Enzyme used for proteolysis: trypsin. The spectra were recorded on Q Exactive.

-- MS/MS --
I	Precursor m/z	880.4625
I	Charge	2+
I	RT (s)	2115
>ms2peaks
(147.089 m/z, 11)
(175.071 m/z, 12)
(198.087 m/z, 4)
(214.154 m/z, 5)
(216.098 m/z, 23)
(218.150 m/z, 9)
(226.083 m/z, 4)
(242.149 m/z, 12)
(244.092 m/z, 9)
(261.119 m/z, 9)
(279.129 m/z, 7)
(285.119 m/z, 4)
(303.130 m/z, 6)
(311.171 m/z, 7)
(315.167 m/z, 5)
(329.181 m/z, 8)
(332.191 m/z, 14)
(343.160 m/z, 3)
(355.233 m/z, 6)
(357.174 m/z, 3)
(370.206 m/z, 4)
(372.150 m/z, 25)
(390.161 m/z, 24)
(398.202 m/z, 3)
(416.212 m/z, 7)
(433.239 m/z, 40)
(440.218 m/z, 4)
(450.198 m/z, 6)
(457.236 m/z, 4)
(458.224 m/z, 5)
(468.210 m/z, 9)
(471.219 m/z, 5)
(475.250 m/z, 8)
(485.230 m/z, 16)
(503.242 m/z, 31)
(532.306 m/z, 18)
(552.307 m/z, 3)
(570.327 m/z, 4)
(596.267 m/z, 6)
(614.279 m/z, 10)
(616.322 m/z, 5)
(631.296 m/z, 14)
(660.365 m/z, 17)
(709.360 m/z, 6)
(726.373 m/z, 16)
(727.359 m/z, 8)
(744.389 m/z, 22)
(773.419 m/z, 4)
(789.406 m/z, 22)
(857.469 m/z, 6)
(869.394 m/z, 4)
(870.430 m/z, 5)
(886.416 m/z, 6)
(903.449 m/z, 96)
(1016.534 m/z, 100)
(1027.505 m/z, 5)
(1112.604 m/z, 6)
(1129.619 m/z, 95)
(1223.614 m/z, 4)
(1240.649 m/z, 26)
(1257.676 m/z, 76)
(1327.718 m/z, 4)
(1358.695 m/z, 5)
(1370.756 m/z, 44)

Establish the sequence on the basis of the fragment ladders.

The precursor has m/z 880.4625 and charge 2+, which gives a neutral mass of 1758.910 Da.

The y ions, taken from the C-terminus, build up from water plus a proton (19.018):
y2 218.150: +199.132 = a gap that may be A + K (this step gives no order)
y3 332.191: +114.041 = N
y4 433.239: +101.048 = T
y5 532.306: +99.067 = V
y6 660.365: +128.059 = Q
y7 789.406: +129.041 = E
y8 903.449: +114.043 = N
y9 1016.534: +113.085 = L/I
y10 1129.619: +113.085 = L/I
y11 1257.676: +128.057 = Q
y12 1370.756: +113.080 = L/I
The last y ion falls 389.16 short of MH+, which corresponds to a stretch that the mass alone does not identify

For the b series, read from the N-terminus and start from a proton (1.007):
b2 175.071: +174.064 = a gap that may be A + C, or S + S (this step gives no order)
b4 390.161: +215.090 = a gap that may be N + T, or Q + S (this step gives no order)
b5 503.242: +113.081 = L/I
b6 631.296: +128.054 = Q
b7 744.389: +113.093 = L/I
b8 857.469: +113.080 = L/I

These singly charged ions give only part of the sequence: <174.064><215.090>LQLLNEQVTN<199.132>. Read L as L or I.

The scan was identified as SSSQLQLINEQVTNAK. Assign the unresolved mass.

174.064 = SS (calculated 174.064)
215.090 = SQ (calculated 215.091)
199.132 = AK (calculated 199.132)
Its calculated mass is 1758.911 Da, and the precursor gives 1758.910.

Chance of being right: 99%
Matched peaks: 175.071 b2 | 198.087 int SQ-H2O | 214.154 int QL-CO | 216.098 int SQ | 218.150 y2 | 242.149 int QL | 244.092 b3-H2O | 285.119 int SSQ-H2O | 303.130 int SSQ | 311.171 int SQL-H2O | 315.167 y3-NH3 | 329.181 int SQL | 332.191 y3 | 355.233 int LQL | 357.174 int INE | 370.206 int QLQ | 372.150 b4-H2O | 390.161 b4 | 416.212 y4-NH3 | 433.239 y4 | 457.236 int SQLQ | 458.224 int EQVT | 471.219 int NEQV | 475.250 a5 | 485.230 b5-H2O | 503.242 b5 | 532.306 y5 | 614.279 b6-NH3 | 631.296 b6 | 660.365 y6 | 726.373 b7-H2O | 727.359 b7-NH3 | 744.389 b7 | 789.406 y7 | 857.469 b8 | 886.416 y8-NH3 | 903.449 y8 | 1016.534 y9 | 1129.619 y10 | 1240.649 y11-NH3 | 1257.676 y11 | 1370.756 y12